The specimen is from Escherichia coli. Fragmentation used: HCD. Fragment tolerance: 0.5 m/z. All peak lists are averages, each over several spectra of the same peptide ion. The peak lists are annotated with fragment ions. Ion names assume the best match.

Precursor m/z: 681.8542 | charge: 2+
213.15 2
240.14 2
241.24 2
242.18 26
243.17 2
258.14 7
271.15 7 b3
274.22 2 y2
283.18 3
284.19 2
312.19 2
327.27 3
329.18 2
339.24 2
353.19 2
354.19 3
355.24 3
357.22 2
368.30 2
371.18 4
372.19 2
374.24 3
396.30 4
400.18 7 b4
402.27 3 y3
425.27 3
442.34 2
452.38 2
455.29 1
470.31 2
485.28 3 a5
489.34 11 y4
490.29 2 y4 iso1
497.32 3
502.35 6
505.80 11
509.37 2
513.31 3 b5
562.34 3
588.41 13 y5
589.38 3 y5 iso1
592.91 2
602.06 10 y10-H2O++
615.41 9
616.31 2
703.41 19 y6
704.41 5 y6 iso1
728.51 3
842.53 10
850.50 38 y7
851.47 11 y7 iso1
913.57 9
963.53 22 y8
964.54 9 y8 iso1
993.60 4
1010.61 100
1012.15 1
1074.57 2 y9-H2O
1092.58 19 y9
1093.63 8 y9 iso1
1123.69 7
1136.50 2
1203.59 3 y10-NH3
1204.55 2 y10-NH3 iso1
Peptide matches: {"AAQELFDVSQVR": 0.99}
Calculated monoisotopic mass: 1361.6939 Da; Protein: NAD(P)H dehydrogenase (quinone) (wrbA, P0A8G6); Order not fixed by the main ion series: A1-Q3, V11-R12